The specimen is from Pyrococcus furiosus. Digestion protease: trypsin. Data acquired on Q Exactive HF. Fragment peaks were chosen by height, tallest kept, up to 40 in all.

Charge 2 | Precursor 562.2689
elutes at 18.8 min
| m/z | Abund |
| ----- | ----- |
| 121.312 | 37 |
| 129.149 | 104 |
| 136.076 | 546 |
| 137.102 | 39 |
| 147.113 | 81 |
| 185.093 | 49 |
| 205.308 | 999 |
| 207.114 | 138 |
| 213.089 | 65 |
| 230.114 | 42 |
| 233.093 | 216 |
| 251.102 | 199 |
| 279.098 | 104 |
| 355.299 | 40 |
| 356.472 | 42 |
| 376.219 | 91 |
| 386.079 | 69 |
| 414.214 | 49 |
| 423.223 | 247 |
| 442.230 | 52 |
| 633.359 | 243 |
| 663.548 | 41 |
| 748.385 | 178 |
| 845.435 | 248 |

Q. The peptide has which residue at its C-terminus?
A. K, lysine.

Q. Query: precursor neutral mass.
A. The neutral mass is 1122.523 Da, from (m/z − 1.00728) × 2.

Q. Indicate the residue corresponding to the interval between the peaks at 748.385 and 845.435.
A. Observed difference: 97.050. Matching residue: proline (P). Residue mass: 97.053.

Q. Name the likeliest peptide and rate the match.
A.
  YDPDSGLTQK 0.99

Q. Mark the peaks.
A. 136.076 [Imm-Y], 147.113 [y1], 185.093 [internal DP-CO], 213.089 [internal DP], 230.114 [internal TQ], 251.102 [a2], 279.098 [b2], 376.219 [y3], 414.214 [y8-H2O²⁺], 423.223 [y8²⁺], 633.359 [y6], 748.385 [y7], 845.435 [y8]

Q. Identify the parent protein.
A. Uncharacterized HTH-type transcriptional regulator PF0250 (PF0250, Q8U445), residues 75 to 84.

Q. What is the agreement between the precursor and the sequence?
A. Theoretical m/z = 562.2669, thus error = +3.5 ppm.

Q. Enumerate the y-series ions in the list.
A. y1, y3, y6, y7 and y8.

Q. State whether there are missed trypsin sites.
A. It has none.